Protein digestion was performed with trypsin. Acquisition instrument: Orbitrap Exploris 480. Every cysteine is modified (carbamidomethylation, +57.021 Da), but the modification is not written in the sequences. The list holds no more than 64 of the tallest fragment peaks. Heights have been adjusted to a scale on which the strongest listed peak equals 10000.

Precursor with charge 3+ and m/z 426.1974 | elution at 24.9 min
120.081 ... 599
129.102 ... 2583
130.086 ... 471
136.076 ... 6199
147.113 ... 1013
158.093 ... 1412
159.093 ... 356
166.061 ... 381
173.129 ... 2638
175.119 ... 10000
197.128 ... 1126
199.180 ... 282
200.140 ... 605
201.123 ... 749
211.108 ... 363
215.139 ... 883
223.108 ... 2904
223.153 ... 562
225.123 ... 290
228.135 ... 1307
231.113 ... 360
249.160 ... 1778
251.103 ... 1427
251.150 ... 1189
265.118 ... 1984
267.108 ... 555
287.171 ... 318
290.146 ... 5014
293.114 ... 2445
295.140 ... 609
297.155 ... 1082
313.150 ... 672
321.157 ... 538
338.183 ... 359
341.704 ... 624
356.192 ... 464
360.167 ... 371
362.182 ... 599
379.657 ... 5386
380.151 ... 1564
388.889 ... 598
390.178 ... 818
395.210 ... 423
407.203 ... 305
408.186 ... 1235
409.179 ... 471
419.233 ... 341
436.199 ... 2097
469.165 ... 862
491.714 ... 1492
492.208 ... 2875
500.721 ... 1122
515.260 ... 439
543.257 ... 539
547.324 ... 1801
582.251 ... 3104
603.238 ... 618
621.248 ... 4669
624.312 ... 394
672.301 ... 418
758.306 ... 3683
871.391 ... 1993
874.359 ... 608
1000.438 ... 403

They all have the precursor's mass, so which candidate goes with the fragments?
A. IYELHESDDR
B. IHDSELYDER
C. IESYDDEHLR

Select A (IYELHESDDR). Tally of matched b and y ions: 11 for A, 3 for B and 2 for C.

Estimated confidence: near certain
Fragment ions: imm Y 136.08 | y1-NH3 158.09 | y1 175.12 | a2 249.16 | int LH 251.15 | int YE-CO 265.12 | int HE 267.11 | y2 290.15 | int YE 293.11 | y6 2+ 379.66 | y7 2+ 436.20 | int HESD 469.17 | y8-H2O 2+ 491.71 | y4 492.21 | y8 2+ 500.72 | int YELH 543.26 | y9 2+ 582.25 | y5-H2O 603.24 | y5 621.25 | y6 758.31 | y7 871.39 | y8 1000.44